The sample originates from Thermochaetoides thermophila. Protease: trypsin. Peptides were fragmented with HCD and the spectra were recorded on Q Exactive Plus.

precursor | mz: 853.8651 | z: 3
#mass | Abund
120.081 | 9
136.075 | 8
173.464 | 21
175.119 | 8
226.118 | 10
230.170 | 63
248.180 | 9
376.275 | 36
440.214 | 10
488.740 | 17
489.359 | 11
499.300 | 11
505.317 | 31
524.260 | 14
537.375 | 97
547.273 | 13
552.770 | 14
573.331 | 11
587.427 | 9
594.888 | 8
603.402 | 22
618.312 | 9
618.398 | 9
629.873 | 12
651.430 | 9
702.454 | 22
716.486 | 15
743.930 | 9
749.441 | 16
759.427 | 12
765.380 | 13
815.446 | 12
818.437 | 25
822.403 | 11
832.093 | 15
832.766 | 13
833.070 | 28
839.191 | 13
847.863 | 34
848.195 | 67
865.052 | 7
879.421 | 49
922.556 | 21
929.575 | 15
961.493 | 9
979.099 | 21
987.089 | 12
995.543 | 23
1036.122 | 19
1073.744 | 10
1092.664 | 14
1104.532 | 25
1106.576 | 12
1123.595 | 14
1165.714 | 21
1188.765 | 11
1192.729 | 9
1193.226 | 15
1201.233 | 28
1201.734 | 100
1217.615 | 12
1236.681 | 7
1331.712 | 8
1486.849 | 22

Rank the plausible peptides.
(+229.16)-K(+229.16)DEVNTLLDK(+229.16)LNLK(+229.16)
Est. probability: 99%
Other contenders: none

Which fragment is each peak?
{"376.28": "y1", "489.36": "y2", "603.40": "y3", "716.49": "y4", "1073.74": "y5", "537.38": "y5^2", "1188.77": "y6", "594.89": "y6^2", "651.43": "y7^2", "865.05": "y11^2", "929.58": "y12^2", "987.09": "y13^2", "587.43": "b1", "702.45": "b2", "573.33": "b6^2", "629.87": "b7^2", "1486.85": "b9", "743.93": "b9^2", "922.56": "b10^2", "979.10": "b11^2", "1036.12": "b12^2", "1092.66": "b13^2", "847.86": "prec-H2O^3", "848.20": "prec-NH3^3", "230.17": "cleaved tag"}

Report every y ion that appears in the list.
y1, y2, y3, y4, y5, y6, y7, y11, y12 and y13.

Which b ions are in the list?
b1, b2, b6, b7, b9, b10, b11, b12 and b13.

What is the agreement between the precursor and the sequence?
The m/z should be 853.8679 in theory, so the error is -3.3 ppm.